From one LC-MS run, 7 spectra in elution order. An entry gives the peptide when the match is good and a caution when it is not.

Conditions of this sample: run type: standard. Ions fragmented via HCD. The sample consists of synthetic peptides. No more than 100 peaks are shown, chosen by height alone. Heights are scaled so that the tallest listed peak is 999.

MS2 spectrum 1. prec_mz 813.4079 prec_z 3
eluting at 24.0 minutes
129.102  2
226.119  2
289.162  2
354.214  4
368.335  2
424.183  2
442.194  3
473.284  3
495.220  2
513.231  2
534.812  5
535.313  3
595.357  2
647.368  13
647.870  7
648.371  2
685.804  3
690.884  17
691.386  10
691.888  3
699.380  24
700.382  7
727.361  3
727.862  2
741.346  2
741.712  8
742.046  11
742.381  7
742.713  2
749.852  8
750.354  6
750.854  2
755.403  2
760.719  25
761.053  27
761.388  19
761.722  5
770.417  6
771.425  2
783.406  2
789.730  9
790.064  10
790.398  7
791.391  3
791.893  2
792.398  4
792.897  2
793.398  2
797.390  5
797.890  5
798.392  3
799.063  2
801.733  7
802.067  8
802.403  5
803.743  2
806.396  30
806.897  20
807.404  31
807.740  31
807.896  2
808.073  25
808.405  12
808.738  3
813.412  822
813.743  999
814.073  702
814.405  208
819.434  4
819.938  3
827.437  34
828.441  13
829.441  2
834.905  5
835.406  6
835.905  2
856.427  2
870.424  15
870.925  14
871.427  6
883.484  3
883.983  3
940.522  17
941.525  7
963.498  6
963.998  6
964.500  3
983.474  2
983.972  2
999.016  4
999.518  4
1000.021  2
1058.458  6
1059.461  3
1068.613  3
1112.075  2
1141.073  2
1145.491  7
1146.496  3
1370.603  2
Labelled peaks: 289.162 (y(3) +GGR), 473.284 (y(5) +AL), 699.380 (y(7) +PE), 770.417 (y(8) +A), 827.437 (y(9) +G), 940.522 (y(10) +L), 1068.613 (y(11) +K), 534.812 (y(11)++), 647.368 (y(13)++ +PQ), 690.884 (y(14)++ +S), 755.403 (y(15)++ +E), 819.434 (y(16)++ +Q), 883.484 (y(17)++ +K), 963.498 (y(18)++ +C(cam)), 999.016 (y(19)++ +A), 1112.075 (y(21)++ +PE), 741.712 (y(21)+++), 760.719 (y(22)+++ +G), 789.730 (y(23)+++ +S), 442.194 (b(5)), 513.231 (b(6) +A), 1058.458 (b(10)), 1145.491 (b(11) +S), 1370.603 (b(13) +PQ), 685.804 (b(13)++), 749.852 (b(14)++ +K), 806.396 (b(15)++ +L), 834.905 (b(16)++ +G), 870.424 (b(17)++ +A), 983.474 (b(19)++ +PE), 424.183 (b(5)-H2O), 495.220 (b(6)-H2O), 741.346 (b(14)-NH3++), 797.390 (b(15)-H2O++), 807.404 (prec-H2O+++), 813.412 (prec+++), 226.119 (int PQ), 354.214 (int PQK), 595.357 (int PQKLGA), 535.313 (y(11)++ 13C), 647.870 (y(13)++ 13C), 648.371 (y(13)++ 13C2), 691.386 (y(14)++ 13C), 691.888 (y(14)++ 13C2), 700.382 (y(7) 13C), 742.046 (y(21)+++ 13C), 742.381 (y(21)+++ 13C2), 742.713 (y(21)+++ 13C3), 750.354 (b(14)++ 13C), 750.854 (b(14)++ 13C2), 761.053 (y(22)+++ 13C), 761.388 (y(22)+++ 13C2), 761.722 (y(22)+++ 13C3), 771.425 (y(8) 13C), 790.064 (y(23)+++ 13C), 790.398 (y(23)+++ 13C2), 797.890 (b(15)-H2O++ 13C), 798.392 (b(15)-H2O++ 13C2), 806.897 (b(15)++ 13C), 807.740 (prec-H2O+++ 13C), 808.073 (prec-H2O+++ 13C2), 808.405 (prec-H2O+++ 13C3), 813.743 (prec+++ 13C), 814.073 (prec+++ 13C2), 814.405 (prec+++ 13C3), 819.938 (y(16)++ 13C), 828.441 (y(9) 13C), 829.441 (y(9) 13C2), 835.406 (b(16)++ 13C), 835.905 (b(16)++ 13C2), 870.925 (b(17)++ 13C), 871.427 (b(17)++ 13C2), 883.983 (y(17)++ 13C), 941.525 (y(10) 13C), 963.998 (y(18)++ 13C), 964.500 (y(18)++ 13C2), 983.972 (b(19)++ 13C), 999.518 (y(19)++ 13C), 1000.021 (y(19)++ 13C2), 1059.461 (b(10) 13C), 1146.496 (b(11) 13C)
Match: ASGPEAC(cam)KQESPQKLGAPEALGGR (99%)
Precursor error: -0.0 ppm
Explained intensity: 98%
Bond coverage: 17 of 23
Measured neutral mass: 2437.202 Da
Order taken from the database: P4-E5, P12-Q13, P18-E19, A20-L21, G22-R24

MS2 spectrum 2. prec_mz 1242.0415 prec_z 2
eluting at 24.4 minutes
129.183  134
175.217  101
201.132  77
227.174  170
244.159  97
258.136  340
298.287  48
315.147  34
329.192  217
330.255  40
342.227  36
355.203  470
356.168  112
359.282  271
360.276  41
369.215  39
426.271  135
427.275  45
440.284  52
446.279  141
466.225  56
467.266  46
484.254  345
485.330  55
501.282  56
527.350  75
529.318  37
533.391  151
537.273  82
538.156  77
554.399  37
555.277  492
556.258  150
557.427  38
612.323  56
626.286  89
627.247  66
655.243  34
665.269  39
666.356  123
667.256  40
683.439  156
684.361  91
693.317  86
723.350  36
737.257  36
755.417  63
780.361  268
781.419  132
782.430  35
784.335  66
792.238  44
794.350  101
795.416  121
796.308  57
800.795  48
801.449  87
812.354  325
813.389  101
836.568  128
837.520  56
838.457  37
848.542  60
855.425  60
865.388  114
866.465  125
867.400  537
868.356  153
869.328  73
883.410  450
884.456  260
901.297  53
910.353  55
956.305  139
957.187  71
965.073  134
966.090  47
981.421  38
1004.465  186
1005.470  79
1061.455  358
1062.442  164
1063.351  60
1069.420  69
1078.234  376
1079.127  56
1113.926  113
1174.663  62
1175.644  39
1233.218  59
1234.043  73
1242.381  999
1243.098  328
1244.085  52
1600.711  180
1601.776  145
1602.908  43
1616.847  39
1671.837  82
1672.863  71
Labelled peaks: 1061.455 (y(10)), 1600.711 (y(15)), 812.354 (b(8))
Match: GAEAPEQEAPEEALGHSSC(cam)SSPSR (60%)
Measured neutral mass: 2482.068 Da

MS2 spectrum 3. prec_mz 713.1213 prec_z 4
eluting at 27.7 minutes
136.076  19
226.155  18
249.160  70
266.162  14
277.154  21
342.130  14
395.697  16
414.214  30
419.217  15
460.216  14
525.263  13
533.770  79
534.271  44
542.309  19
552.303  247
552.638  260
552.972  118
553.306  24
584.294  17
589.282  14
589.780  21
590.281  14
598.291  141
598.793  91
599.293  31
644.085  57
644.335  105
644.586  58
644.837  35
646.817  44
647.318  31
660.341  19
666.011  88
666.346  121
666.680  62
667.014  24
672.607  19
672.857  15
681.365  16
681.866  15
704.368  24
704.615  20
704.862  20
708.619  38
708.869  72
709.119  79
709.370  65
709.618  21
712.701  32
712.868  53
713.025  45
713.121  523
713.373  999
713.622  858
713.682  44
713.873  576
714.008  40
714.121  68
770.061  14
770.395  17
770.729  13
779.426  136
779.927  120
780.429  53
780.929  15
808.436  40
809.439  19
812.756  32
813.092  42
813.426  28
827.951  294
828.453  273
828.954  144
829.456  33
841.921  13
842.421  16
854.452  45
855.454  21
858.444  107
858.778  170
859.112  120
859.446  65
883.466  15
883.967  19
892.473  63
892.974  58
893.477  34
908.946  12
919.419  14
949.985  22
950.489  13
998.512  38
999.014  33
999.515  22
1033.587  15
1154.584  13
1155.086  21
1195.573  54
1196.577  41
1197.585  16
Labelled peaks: 808.436 (y(6)), 1033.587 (y(8) +PK), 681.365 (y(11)++ +AEQ), 779.426 (y(13)++ +PV), 827.951 (y(14)++ +P), 552.303 (y(14)+++), 892.473 (y(15)++ +E), 949.985 (y(16)++ +D), 998.512 (y(17)++ +P), 666.011 (y(17)+++), 1154.584 (y(20)++ +PTN), 770.061 (y(20)+++), 812.756 (y(21)+++ +K), 858.444 (y(22)+++ +H), 644.085 (y(22)++++), 277.154 (b(2) +YI), 414.214 (b(3) +H), 542.309 (b(4) +K), 854.452 (b(7) +PTN), 533.770 (b(9)++ +PD), 1195.573 (b(10) +E), 646.817 (b(11)++ +P), 908.946 (b(16)++), 672.857 (y(11)-NH3++), 883.466 (y(15)-H2O++), 883.967 (y(15)-NH3++), 419.217 (b(7)-NH3++), 589.282 (b(10)-H2O++), 589.780 (b(10)-NH3++), 249.160 (a(2)), 708.619 (prec-H2O++++), 708.869 (prec-NH3++++), 713.121 (prec++++), 950.489 (prec+++), 226.155 (int KP), 266.162 (int HK), 342.130 (int PDE), 525.263 (int PVAEQ), 136.076 (Y immonium), 534.271 (b(9)++ 13C), 552.638 (y(14)+++ 13C), 552.972 (y(14)+++ 13C2), 553.306 (y(14)+++ 13C3), 590.281 (b(10)-NH3++ 13C), 644.335 (y(22)++++ 13C), 644.586 (y(22)++++ 13C2), 644.837 (y(22)++++ 13C3), 647.318 (b(11)++ 13C), 666.346 (y(17)+++ 13C), 666.680 (y(17)+++ 13C2), 667.014 (y(17)+++ 13C3), 681.866 (y(11)++ 13C), 709.119 (prec-NH3++++ 13C), 709.370 (prec-NH3++++ 13C2), 709.618 (prec-NH3++++ 13C3), 713.373 (prec++++ 13C), 713.622 (prec++++ 13C2), 713.873 (prec++++ 13C3), 770.395 (y(20)+++ 13C), 770.729 (y(20)+++ 13C2), 779.927 (y(13)++ 13C), 780.429 (y(13)++ 13C2), 780.929 (y(13)++ 13C3), 809.439 (y(6) 13C), 813.092 (y(21)+++ 13C), 813.426 (y(21)+++ 13C2), 828.453 (y(14)++ 13C), 828.954 (y(14)++ 13C2), 829.456 (y(14)++ 13C3), 855.454 (b(7) 13C), 858.778 (y(22)+++ 13C), 859.112 (y(22)+++ 13C2), 859.446 (y(22)+++ 13C3), 892.974 (y(15)++ 13C), 893.477 (y(15)++ 13C2), 999.014 (y(17)++ 13C), 999.515 (y(17)++ 13C2), 1155.086 (y(20)++ 13C), 1196.577 (b(10) 13C), 1197.585 (b(10) 13C2)
Match: YIHKPTNPDEPPVAEQPKPLYPYR (99%)
Precursor error: +0.4 ppm
Explained intensity: 91%
Bond coverage: 11 of 23
Measured neutral mass: 2848.456 Da
Order taken from the database: Y1-I2, P5-N7, P12-V13, A14-Q16, P17-K18, P19-R24

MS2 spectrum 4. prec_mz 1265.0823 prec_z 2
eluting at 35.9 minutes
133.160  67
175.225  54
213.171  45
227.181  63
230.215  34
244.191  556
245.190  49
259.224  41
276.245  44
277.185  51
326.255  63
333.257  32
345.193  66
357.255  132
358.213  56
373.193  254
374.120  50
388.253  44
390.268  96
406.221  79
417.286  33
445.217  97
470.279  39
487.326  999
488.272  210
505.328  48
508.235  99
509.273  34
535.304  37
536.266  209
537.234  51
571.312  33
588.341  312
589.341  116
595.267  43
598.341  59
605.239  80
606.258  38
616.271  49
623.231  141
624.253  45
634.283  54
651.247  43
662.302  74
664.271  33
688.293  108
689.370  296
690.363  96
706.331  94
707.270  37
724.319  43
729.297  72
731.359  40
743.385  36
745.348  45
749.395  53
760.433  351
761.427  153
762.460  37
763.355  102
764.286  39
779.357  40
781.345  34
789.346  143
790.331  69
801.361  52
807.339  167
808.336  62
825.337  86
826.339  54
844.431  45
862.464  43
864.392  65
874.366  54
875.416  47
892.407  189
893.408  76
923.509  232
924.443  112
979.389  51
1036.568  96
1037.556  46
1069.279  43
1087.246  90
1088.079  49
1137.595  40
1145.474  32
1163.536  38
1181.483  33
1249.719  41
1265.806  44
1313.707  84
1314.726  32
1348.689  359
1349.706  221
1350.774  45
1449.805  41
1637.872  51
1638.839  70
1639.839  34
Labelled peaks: 689.370 (y(7)), 1137.595 (y(11)), 1348.689 (y(14) +PGG), 729.297 (b(6)), 979.389 (b(8) +YS), 1181.483 (b(10) +TT)
Match: DQLPDC(cam)YSTTPGGTLYATTPGGTR (60%)
Measured neutral mass: 2528.150 Da

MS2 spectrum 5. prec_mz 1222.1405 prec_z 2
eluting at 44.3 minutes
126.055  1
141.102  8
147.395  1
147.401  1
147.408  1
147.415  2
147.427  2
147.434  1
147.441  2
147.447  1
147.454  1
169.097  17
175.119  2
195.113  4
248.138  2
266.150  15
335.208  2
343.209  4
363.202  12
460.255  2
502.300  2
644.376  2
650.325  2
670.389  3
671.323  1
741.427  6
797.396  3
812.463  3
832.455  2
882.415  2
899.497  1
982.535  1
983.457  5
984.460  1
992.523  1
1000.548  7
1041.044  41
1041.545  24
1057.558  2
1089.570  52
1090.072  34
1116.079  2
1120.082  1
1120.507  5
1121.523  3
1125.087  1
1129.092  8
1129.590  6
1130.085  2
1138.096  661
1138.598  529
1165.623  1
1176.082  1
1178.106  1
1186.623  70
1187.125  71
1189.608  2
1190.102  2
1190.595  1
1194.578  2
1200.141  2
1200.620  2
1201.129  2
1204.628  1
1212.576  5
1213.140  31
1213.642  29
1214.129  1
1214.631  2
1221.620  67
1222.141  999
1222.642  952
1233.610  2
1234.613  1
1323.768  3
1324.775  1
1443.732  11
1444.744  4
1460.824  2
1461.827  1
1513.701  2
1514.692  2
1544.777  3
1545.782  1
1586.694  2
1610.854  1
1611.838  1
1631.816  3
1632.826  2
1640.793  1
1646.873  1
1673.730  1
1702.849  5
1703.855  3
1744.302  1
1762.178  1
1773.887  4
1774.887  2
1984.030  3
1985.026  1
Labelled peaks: 175.119 (y(1) +R), 343.209 (y(3) +PA), 650.325 (y(6) +GSY), 797.396 (y(7) +F), 983.457 (y(9) +GE), 1120.507 (y(10) +H), 1233.610 (y(11) +L), 1443.732 (y(13) +PL), 1544.777 (y(14) +T), 1631.816 (y(15) +S), 1702.849 (y(16) +A), 1773.887 (y(17) +A), 1984.030 (y(19) +PL), 992.523 (y(19)++), 1041.044 (y(20)++ +P), 1089.570 (y(21)++ +P), 1138.096 (y(22)++ +P), 1186.623 (y(23)++ +P), 169.097 (b(2) +AP), 266.150 (b(3) +P), 363.202 (b(4) +P), 460.255 (b(5) +P), 670.389 (b(7) +PL), 741.427 (b(8) +A), 812.463 (b(9) +A), 899.497 (b(10) +S), 1000.548 (b(11) +T), 1323.768 (b(14) +PLL), 1460.824 (b(15) +H), 1129.092 (y(22)-H2O++), 1178.106 (y(23)-NH3++), 248.138 (b(3)-H2O), 982.535 (b(11)-H2O), 141.102 (a(2)), 335.208 (a(4)), 1213.140 (prec-H2O++), 1222.141 (prec++), 195.113 (int PP), 502.300 (int PPPPL), 984.460 (y(9) 13C), 1041.545 (y(20)++ 13C), 1090.072 (y(21)++ 13C), 1129.590 (y(22)-H2O++ 13C), 1130.085 (y(22)-H2O++ 13C2), 1138.598 (y(22)++ 13C), 1187.125 (y(23)++ 13C), 1213.642 (prec-H2O++ 13C), 1222.642 (prec++ 13C), 1234.613 (y(11) 13C), 1324.775 (b(14) 13C), 1444.744 (y(13) 13C), 1461.827 (b(15) 13C), 1545.782 (y(14) 13C), 1632.826 (y(15) 13C), 1703.855 (y(16) 13C), 1774.887 (y(17) 13C), 1985.026 (y(19) 13C)
Match: APPPPPLAASTPLLHGEFGSYPAR (60%)
Measured neutral mass: 2442.266 Da

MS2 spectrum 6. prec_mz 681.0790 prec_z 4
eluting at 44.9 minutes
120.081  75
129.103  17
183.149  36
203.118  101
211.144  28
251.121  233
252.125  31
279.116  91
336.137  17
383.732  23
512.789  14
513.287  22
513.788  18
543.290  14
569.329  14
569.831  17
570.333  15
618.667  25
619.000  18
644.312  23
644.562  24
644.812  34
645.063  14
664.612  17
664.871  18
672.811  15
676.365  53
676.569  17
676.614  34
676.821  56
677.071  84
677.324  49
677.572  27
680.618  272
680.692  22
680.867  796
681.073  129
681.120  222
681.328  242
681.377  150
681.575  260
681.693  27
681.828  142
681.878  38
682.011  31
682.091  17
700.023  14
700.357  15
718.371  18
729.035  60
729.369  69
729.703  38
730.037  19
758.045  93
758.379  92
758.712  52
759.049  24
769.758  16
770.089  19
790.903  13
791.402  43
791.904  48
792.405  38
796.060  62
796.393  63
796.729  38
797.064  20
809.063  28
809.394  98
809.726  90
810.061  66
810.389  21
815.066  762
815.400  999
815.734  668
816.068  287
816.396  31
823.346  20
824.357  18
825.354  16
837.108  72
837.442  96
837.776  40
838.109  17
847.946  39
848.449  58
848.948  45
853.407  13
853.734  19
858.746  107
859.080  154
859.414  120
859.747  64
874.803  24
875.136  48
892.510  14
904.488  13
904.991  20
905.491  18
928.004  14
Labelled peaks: 383.732 (y(6)++), 543.290 (y(9)++ +FGD), 618.667 (y(16)+++), 700.023 (y(18)+++ +ED), 729.035 (y(19)+++ +S), 758.045 (y(20)+++ +S), 796.060 (y(21)+++ +N), 815.066 (y(22)+++ +G), 858.746 (y(23)+++ +M), 644.312 (y(23)++++), 279.116 (b(2) +FM), 336.137 (b(3) +G), 251.121 (a(2)), 676.821 (prec-NH3++++), 120.081 (F immonium), 252.125 (a(2) 13C), 619.000 (y(16)+++ 13C), 644.562 (y(23)++++ 13C), 644.812 (y(23)++++ 13C2), 645.063 (y(23)++++ 13C3), 677.071 (prec-NH3++++ 13C), 677.324 (prec-NH3++++ 13C2), 677.572 (prec-NH3++++ 13C3), 700.357 (y(18)+++ 13C), 729.369 (y(19)+++ 13C), 729.703 (y(19)+++ 13C2), 730.037 (y(19)+++ 13C3), 758.379 (y(20)+++ 13C), 758.712 (y(20)+++ 13C2), 759.049 (y(20)+++ 13C3), 796.393 (y(21)+++ 13C), 796.729 (y(21)+++ 13C2), 797.064 (y(21)+++ 13C3), 815.400 (y(22)+++ 13C), 815.734 (y(22)+++ 13C2), 816.068 (y(22)+++ 13C3), 859.080 (y(23)+++ 13C), 859.414 (y(23)+++ 13C2), 859.747 (y(23)+++ 13C3)
Match: FMGNSSEDALDRELAFGDHELVIR (99%)
Precursor error: +0.2 ppm
Explained intensity: 54%
Bond coverage: 9 of 23
Measured neutral mass: 2720.287 Da
Order taken from the database: E7-D8, A9-A15, F16-D18, H19-R24

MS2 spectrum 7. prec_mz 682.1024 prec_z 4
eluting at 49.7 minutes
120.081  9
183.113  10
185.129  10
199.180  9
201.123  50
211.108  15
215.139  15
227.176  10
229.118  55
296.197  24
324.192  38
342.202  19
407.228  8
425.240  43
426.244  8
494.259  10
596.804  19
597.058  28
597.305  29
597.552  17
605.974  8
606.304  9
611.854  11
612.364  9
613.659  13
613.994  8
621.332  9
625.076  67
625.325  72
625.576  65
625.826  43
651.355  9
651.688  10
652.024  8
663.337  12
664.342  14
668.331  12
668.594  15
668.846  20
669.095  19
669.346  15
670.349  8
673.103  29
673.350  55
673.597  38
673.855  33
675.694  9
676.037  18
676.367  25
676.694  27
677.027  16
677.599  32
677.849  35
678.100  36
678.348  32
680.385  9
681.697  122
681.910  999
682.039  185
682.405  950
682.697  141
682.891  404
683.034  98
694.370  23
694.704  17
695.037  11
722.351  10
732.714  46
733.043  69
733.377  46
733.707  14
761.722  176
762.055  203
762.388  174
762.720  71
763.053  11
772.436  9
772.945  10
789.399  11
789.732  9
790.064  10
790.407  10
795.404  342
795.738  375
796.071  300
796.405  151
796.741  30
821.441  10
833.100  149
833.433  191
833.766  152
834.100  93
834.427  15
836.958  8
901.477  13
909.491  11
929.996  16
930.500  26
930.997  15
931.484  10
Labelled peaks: 613.659 (y(16)+++), 651.355 (y(17)+++ +L), 694.370 (y(18)+++ +E), 732.714 (y(19)+++ +D), 761.722 (y(20)+++ +S), 795.404 (y(21)+++ +T), 596.804 (y(21)++++), 833.100 (y(22)+++ +I), 625.076 (y(22)++++), 229.118 (b(2) +EV), 342.202 (b(3) +I), 211.108 (b(2)-H2O), 324.192 (b(3)-H2O), 425.240 (b(4)-H2O), 201.123 (a(2)), 677.599 (prec-H2O++++), 677.849 (prec-NH3++++), 199.180 (int LL-CO), 215.139 (int IT), 227.176 (int LL), 426.244 (b(4)-H2O 13C), 597.058 (y(21)++++ 13C), 597.305 (y(21)++++ 13C2), 597.552 (y(21)++++ 13C3), 613.994 (y(16)+++ 13C), 625.325 (y(22)++++ 13C), 625.576 (y(22)++++ 13C2), 625.826 (y(22)++++ 13C3), 651.688 (y(17)+++ 13C), 652.024 (y(17)+++ 13C2), 678.100 (prec-NH3++++ 13C), 678.348 (prec-NH3++++ 13C2), 694.704 (y(18)+++ 13C), 695.037 (y(18)+++ 13C2), 733.043 (y(19)+++ 13C), 733.377 (y(19)+++ 13C2), 733.707 (y(19)+++ 13C3), 762.055 (y(20)+++ 13C), 762.388 (y(20)+++ 13C2), 762.720 (y(20)+++ 13C3), 795.738 (y(21)+++ 13C), 796.071 (y(21)+++ 13C2), 796.405 (y(21)+++ 13C3), 833.433 (y(22)+++ 13C), 833.766 (y(22)+++ 13C2), 834.100 (y(22)+++ 13C3)
Match: EVITSDELMAHLGNC(cam)LLSIKPQEK (90%)
Precursor error: -0.8 ppm
Explained intensity: 48%
Bond coverage: 7 of 23
Measured neutral mass: 2724.380 Da
Order taken from the database: E1-V2, M9-K24